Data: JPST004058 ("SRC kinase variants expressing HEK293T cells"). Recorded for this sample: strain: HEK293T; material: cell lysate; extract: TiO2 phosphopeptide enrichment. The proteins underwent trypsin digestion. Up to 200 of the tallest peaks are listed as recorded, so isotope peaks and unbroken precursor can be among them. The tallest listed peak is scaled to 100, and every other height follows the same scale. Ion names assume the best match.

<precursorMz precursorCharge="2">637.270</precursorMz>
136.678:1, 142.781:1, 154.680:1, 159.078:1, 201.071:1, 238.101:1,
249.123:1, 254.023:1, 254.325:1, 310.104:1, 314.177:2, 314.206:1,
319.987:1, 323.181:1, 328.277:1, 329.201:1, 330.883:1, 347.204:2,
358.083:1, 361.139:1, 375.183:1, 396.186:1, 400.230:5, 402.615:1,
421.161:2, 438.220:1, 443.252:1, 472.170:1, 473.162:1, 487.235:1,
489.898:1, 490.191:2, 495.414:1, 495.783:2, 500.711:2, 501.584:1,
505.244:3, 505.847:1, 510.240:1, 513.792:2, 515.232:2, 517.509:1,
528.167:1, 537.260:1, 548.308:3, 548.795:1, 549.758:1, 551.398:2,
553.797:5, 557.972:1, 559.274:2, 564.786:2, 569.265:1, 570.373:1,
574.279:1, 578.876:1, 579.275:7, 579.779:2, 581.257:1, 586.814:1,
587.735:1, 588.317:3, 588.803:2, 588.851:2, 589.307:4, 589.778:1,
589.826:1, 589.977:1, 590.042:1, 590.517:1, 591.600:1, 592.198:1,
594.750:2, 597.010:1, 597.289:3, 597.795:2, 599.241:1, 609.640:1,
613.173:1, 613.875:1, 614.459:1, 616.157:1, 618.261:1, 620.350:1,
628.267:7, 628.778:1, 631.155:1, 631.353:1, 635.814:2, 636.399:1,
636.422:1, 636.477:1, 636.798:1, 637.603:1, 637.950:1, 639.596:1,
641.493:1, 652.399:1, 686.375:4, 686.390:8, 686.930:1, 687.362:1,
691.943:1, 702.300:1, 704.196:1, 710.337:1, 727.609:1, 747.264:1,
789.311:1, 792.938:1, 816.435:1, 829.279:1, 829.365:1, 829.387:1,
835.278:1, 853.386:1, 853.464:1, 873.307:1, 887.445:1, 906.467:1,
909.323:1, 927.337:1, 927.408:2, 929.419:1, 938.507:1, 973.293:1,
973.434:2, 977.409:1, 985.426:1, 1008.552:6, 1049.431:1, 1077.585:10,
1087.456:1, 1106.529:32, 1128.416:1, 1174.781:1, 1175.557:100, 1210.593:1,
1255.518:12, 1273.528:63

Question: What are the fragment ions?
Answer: 347.20 y3 +ATR, 686.39 y6 +PLE, 853.39 y7 +S[+79.9663], 505.24 y8++ +R, 1106.53 y9 +P, 421.16 b3 +S[+79.9663]PR, 927.34 b7, 1008.55 y9-H3PO4, 323.18 b3-H3PO4, 490.19 b4-H3PO4, 829.37 b7-H3PO4, 909.32 b7-H2O, 628.27 precursor-H2O++, 1273.53 precursor

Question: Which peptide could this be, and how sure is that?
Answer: S[+79.9663]PRS[+79.9663]PLEATR, probability 98%